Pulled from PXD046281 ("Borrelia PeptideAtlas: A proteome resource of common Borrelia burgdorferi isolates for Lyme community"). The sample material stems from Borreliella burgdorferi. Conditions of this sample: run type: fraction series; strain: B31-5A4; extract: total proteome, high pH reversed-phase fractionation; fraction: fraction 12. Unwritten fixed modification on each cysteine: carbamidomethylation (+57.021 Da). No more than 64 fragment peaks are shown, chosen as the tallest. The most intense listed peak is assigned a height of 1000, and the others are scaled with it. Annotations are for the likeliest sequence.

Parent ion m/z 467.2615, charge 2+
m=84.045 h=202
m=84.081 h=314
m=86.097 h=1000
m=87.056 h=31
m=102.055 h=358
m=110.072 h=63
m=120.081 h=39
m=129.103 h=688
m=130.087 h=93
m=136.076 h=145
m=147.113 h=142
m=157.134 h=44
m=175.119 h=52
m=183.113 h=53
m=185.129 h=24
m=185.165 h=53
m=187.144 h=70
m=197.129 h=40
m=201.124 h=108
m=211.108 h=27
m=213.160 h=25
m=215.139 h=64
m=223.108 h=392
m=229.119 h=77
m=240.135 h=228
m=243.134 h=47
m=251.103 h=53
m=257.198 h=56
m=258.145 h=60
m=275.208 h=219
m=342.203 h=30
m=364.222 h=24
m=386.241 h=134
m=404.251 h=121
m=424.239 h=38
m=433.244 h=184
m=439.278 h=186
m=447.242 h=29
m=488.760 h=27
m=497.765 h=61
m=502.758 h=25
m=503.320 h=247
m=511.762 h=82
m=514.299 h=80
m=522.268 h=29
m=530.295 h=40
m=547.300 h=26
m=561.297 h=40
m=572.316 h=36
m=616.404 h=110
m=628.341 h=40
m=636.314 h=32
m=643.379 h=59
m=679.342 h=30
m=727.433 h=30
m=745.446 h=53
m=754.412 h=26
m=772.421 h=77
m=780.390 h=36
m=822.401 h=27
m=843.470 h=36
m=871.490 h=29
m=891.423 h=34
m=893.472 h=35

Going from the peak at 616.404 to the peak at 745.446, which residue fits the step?
Measured gap 129.042 versus residue mass 129.043: a match to glutamate (E).

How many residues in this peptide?
8 residues in total.

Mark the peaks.
147.11: y1
275.21: y2
503.32: y4
616.40: y5
745.45: y6
129.10: y1-H2O
130.09: y1-NH3
257.20: y2-H2O
727.43: y6-H2O
364.22: y6-H2O²⁺
342.20: int. LIN(deam)
84.05: imm E-H2O
84.08: imm K-NH3
86.10: imm L/I
102.06: imm E

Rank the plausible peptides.
TSELIN(deam)KK
ID confidence: highly likely
Not ruled out: none close

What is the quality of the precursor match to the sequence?
The theoretical m/z is 467.2662, which gives an error of -10.1 ppm.

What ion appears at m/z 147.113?
Peak m/z 147.113 -> y1: the last residue (K), charge 1+.

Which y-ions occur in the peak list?
y1, y2, y4, y5 and y6.